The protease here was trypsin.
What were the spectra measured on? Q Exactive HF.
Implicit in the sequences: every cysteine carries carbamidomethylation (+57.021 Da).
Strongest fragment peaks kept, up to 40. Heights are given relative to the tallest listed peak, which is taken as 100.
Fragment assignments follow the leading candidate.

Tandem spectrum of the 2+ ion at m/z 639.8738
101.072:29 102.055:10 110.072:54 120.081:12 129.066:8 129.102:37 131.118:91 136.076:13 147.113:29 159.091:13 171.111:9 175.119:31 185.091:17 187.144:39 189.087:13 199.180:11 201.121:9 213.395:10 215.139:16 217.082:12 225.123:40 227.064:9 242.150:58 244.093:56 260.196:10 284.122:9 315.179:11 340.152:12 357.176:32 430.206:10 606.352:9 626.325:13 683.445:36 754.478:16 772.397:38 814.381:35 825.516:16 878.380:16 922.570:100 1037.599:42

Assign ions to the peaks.
147.113 y1 +K | 683.445 y7 | 754.478 y8 +A | 825.516 y9 +A | 922.570 y10 +P | 1037.599 y11 +D | 242.150 b2 +LQ | 357.176 b3 +D | 129.102 y1-H2O | 225.123 b2-NH3 | 340.152 b3-NH3 | 284.122 internal DPA | 101.072 immonium Q

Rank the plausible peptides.
* LQDPAAGPLVAVK [very strong, 99%]

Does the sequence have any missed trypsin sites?
No missed sites.

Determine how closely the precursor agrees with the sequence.
Calc. m/z 639.8744, error -1.0 ppm.